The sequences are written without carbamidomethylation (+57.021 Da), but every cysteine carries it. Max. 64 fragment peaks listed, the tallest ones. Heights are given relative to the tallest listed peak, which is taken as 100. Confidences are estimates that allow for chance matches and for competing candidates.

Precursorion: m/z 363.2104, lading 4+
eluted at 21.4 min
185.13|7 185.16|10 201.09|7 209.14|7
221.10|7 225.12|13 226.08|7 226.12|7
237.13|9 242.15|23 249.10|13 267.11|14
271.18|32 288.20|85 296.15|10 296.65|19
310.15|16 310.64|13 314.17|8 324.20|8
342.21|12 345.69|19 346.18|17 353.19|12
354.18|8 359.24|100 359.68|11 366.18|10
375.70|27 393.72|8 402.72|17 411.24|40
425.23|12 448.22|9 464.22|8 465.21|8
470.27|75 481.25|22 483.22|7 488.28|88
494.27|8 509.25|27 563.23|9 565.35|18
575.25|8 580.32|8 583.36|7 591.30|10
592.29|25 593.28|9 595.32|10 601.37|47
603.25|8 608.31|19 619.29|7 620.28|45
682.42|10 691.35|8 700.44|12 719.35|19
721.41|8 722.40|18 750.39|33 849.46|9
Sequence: LQNKEHVIEALR - 99%
Mods: none | Elemental formula: C63H108N20O19 | Calculated mass: 1448.8100 Da | Precursor mass error: +1.7 ppm | Intensity explained: 60% | Protein's organism: Homo sapiens | Observed mass: 1448.812 Da
Assignments:
ion	m/z
y3	359.24
y4	488.28
y2	288.20
y4-H2O	470.27
y5	601.37
b6	750.39
y2-NH3	271.18
b6++	375.70
internal NKEH	509.25
b2	242.15
a6	722.40
internal EH	267.11
b2-NH3	225.12
internal EH-H2O	249.10
y6	700.44
b7++	425.23
y3-NH3	342.21
b5-H2O	595.32
internal EHV	366.18
y6-H2O	682.42
internal HV	237.13
b7	849.46
internal IEA	314.17
internal KEHV	494.27
internal EA	201.09
internal HV-CO	209.14
y5-H2O	583.36
internal AL	185.13

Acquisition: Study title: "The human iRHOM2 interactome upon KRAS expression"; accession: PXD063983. The sample was taken from Homo sapiens. The sample: material: cells (anti-HA immunoprecipitate); genotype: HA-iRhom2 wild type; treatment: KRAS G12V expression; medium: DMEM high glucose with 10% FBS; extract: anti-HA pull-down, on-bead tryptic digest. Protease for the digest: trypsin. Tandem mass spectra were obtained on Q Exactive by means of HCD fragmentation.